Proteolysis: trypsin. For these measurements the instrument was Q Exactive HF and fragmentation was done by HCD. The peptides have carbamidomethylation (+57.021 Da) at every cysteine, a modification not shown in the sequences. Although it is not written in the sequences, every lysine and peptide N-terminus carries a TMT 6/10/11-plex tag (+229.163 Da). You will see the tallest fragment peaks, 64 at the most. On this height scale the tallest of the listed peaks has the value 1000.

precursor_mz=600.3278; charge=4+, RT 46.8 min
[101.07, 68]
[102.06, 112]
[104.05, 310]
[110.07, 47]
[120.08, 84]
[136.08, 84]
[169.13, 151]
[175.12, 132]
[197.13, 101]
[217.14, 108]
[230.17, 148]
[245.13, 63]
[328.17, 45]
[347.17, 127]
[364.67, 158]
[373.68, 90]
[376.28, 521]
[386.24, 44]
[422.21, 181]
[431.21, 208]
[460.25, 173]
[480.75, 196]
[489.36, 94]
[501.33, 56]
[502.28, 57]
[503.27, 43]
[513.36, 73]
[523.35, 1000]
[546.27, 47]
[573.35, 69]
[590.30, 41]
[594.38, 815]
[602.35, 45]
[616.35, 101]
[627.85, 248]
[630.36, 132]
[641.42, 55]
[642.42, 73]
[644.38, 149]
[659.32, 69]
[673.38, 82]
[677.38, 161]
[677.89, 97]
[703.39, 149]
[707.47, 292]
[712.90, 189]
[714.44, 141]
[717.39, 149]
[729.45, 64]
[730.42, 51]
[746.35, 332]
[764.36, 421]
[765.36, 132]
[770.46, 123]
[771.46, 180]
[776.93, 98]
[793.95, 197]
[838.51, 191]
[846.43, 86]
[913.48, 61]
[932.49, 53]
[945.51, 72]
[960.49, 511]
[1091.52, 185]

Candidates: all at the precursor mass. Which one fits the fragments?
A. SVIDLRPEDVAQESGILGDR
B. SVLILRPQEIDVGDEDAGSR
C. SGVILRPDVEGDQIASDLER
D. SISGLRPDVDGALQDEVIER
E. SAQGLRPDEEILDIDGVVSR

A, namely SVIDLRPEDVAQESGILGDR. How many b and y ions does each candidate match? 12 for A, 1 for B, 1 for C, 1 for D and 2 for E.

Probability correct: 0.99
Marked peaks:
ion	m/z
y1	175.12
y3	347.17
y4	460.25
y6	630.36
y7	717.39
y8	846.43
b4	644.38
b9 2+	627.85
b10 2+	677.38
b11 2+	712.90
b12 2+	776.93
b15 2+	913.48
immonium Q	101.07
immonium E	102.06
cleaved tag	230.17